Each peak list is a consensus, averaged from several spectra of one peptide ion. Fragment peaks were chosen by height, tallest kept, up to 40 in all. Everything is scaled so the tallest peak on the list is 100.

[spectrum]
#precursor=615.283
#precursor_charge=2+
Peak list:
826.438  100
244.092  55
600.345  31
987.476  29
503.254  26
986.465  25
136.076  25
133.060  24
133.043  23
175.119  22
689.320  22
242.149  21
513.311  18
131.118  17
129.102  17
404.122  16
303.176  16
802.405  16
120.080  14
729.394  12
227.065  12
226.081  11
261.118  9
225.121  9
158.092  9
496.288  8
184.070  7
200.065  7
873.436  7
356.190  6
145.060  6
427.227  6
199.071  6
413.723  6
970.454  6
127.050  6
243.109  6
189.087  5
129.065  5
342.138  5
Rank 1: DQC[Carbamidomethyl]PESPLQR
Reliability: 99%
Modified residues: carbamidomethylation on C3
Formula: C49H80N16O19S
Calculated monoisotopic mass: 1228.5506 Da
Matched intensity: 61%
Organism: Homo sapiens
Residues the ladder does not order: D1-Q2, P4-E5, P7-L8
Matched peaks: 826.438: y7 | 244.092: b2 | 600.345: y5 | 987.476: y8+i | 986.465: y8 | 133.043: imm(C(cam)) | 175.119: y1 | 242.149: internal LQ | 513.311: y4 | 404.122: b3 | 303.176: y2 | 227.065: b2-NH3 | 226.081: b2-H2O | 158.092: y1-NH3 | 496.288: y4-NH3 | 356.190: y6-H2O^2 | 413.723: y7^2

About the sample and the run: The sample analysed here came from Homo sapiens. The peptide ions were fragmented by HCD.